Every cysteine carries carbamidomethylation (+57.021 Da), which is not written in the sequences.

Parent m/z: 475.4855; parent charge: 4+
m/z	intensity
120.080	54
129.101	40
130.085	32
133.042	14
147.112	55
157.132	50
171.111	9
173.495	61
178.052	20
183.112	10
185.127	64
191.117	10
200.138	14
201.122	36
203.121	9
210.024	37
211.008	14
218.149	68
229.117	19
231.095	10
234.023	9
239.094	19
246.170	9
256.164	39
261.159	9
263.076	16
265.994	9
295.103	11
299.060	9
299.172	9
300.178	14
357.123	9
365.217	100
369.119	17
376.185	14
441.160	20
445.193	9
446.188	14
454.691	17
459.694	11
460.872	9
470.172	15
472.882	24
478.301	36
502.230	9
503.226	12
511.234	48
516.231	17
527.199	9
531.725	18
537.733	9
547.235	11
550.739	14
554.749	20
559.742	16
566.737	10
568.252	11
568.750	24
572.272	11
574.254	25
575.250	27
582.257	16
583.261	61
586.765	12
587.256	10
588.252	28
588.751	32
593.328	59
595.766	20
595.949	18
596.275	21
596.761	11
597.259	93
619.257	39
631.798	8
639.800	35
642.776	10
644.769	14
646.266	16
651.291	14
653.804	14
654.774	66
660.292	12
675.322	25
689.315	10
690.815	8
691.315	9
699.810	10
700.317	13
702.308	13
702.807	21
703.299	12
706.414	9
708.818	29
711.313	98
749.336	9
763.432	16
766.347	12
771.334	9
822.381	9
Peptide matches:
  LAALNPESNTSGLDIFAK, carrying a calcium ion in place of two protons (+37.947 Da) at an undetermined site: fairly high, 90%
From protein: Chloride intracellular channel protein 1 (Clic1, Q9Z1Q5) | Protein's organism: Mus musculus
Identified fragments: 147.112 -> y1 | 218.149 -> y2 | 365.217 -> y3 | 183.112 -> y3²⁺ | 478.301 -> y4 | 593.328 -> y5 | 706.414 -> y6 | 763.432 -> y7 | 660.292 -> y12²⁺ | 708.818 -> y13²⁺ | 822.381 -> y15²⁺ | 185.127 -> b2 | 256.164 -> b3 | 129.101 -> y1-H2O | 130.085 -> y1-NH3 | 200.138 -> y2-H2O | 201.122 -> y2-NH3 | 651.291 -> y12-H2O²⁺ | 699.810 -> y13-H2O²⁺ | 157.132 -> a2 | 299.172 -> internal-ALN | 376.185 -> internal-DIF | 120.080 -> imm. F | 700.317 -> y13-H2O²⁺ iso1

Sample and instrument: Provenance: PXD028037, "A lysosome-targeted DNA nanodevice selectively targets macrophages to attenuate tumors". Sample: Mus musculus. The protease used was trypsin. The measurements used Orbitrap Fusion Lumos as the mass spectrometer and HCD for fragmentation.